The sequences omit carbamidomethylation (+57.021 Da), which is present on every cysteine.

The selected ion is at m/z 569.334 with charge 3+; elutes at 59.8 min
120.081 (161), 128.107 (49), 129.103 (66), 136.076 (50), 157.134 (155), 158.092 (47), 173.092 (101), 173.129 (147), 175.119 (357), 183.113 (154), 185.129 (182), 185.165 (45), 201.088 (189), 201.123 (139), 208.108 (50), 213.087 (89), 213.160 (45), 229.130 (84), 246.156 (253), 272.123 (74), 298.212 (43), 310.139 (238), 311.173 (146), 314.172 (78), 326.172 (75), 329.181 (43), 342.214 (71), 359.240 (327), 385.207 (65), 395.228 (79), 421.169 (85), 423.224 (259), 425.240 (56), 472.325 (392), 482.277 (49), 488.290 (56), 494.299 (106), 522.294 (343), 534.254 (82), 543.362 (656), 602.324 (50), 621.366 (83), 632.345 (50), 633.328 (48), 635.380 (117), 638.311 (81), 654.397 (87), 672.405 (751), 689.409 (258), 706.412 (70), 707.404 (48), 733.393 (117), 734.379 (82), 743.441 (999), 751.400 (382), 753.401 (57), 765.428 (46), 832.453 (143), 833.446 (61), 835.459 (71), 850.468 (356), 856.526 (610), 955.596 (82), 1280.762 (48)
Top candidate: VTQPPDLVLAEALLAR (prob. 99%)
Modifications: none
Formula: C77H132N20O23
Calculated mass: 1704.9774 Da
Share of listed intensity explained: 87%
Order taken from the database: V1-T2, P5-D6
Peak labels: 743.44 y7, 672.41 y6, 543.36 y5, 856.53 y8, 472.33 y4, 751.40 b7, 175.12 y1, 850.47 b8, 522.29 internal-PPDLV, 359.24 y3, 423.22 internal-PPDL, 689.41 y13++, 246.16 y2, 310.14 internal-PPD, 201.09 internal-AE, 185.13 internal-LA, 157.13 internal-LA-CO, 183.11 b2-H2O, 173.13 a2, 311.17 b3-H2O, 832.45 b8-H2O, 201.12 b2, 635.38 internal-PPDLVL, 733.39 b7-H2O, 173.09 internal-AE-CO, 213.09 internal-PD, 654.40 y6-H2O, 229.13 y2-NH3, 734.38 b7-NH3, 955.60 y9, 638.31 b6, 314.17 internal-LAE, 326.17 internal-PDL, 272.12 internal-AEA, 342.21 y3-NH3, 385.21 internal-LAEA, 833.45 b8-NH3, 425.24 internal-PDLV, 1280.76 y12, 158.09 y1-NH3, 185.17 internal-LV-CO, 213.16 internal-LV, 329.18 b3, 298.21 internal-ALL

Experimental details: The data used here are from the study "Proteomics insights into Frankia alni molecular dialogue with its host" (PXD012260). In terms of species, the sample is from Frankia alni ACN14a. Proteins were digested with trypsin. Instrument of acquisition: Q Exactive.